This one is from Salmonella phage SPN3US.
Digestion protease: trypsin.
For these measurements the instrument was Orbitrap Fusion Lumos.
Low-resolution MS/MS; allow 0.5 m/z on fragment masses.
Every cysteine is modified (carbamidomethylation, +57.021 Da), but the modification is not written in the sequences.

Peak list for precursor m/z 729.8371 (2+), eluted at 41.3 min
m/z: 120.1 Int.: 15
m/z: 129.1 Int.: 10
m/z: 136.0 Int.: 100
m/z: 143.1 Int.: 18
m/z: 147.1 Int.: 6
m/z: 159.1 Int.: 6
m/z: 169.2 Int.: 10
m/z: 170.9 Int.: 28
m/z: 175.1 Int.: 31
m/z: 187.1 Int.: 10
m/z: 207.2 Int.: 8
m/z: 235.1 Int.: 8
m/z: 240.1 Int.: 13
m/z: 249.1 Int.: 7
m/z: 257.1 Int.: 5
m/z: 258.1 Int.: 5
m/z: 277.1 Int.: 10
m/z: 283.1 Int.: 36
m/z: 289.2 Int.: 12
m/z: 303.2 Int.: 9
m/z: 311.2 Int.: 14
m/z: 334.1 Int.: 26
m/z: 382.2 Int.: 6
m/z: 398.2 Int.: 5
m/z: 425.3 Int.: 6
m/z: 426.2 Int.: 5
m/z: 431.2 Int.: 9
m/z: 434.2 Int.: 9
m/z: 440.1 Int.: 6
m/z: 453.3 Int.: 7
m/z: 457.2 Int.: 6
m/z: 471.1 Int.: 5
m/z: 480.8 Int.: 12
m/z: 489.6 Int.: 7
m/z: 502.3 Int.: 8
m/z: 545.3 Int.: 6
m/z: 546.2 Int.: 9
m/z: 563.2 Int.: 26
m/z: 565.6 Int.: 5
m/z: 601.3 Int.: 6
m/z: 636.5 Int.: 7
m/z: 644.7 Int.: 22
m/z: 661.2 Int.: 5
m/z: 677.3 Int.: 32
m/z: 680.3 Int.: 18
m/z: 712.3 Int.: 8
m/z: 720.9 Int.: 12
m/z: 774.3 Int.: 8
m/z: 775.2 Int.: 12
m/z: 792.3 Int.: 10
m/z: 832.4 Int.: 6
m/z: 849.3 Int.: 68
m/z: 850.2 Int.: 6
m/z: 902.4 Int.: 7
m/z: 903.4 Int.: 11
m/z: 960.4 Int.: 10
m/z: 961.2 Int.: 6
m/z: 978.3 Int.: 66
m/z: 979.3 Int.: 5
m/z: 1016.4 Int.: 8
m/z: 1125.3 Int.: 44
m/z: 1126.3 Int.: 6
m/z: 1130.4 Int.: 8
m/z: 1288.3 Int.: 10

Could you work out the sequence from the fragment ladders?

Precursor neutral mass is 1457.660 Da (m/z 729.8371, charge state 2+).

y series, C-terminal residue first, counted from water plus a proton (19.018):
y1 175.1: +156.1 = R
y2 303.2: +128.1 = K/Q
y3 434.2: +131.0 = M
y4 563.2: +129.0 = E
y5 677.3: +114.1 = N
y6 792.3: +115.0 = D
y7 849.3: +57.0 = G
y8 978.3: +129.0 = E
y9 1125.3: +147.0 = F
y10 1288.3: +163.0 = Y
The last y ion falls 170.4 short of MH+, which corresponds to possibly A + V, or G + L/I

The b-ion series, read from the N-terminus, with a start of 1.007 (one proton):
b2 170.9: +169.9 = possibly A + V, or G + L/I
b3 334.1: +163.2 = Y

Reading, N- to C-terminus: [169.9]YFEGDNEM(K/Q)R (unresolved stretches are given as masses).

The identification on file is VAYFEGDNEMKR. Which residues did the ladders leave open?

169.9 = VA (calculated 170.106)
The peptide's calculated mass is 1457.661 Da.

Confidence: 99%
Marked peaks:
* 120.1 = immonium F
* 136.0 = immonium Y
* 143.1 = a2
* 170.9 = b2
* 175.1 = y1
* 303.2 = y2
* 334.1 = b3
* 425.3 = y7 2+
* 434.2 = y3
* 453.3 = a4
* 489.6 = y8 2+
* 545.3 = y4-H2O
* 546.2 = y4-NH3
* 563.2 = y4
* 644.7 = y10 2+
* 677.3 = y5
* 680.3 = y11 2+
* 720.9 = parent-H2O 2+
* 774.3 = y6-H2O
* 775.2 = y6-NH3
* 792.3 = y6
* 832.4 = y7-NH3
* 849.3 = y7
* 850.2 = y7 isotope
* 960.4 = y8-H2O
* 978.3 = y8
* 979.3 = y8 isotope
* 1125.3 = y9
* 1126.3 = y9 isotope
* 1288.3 = y10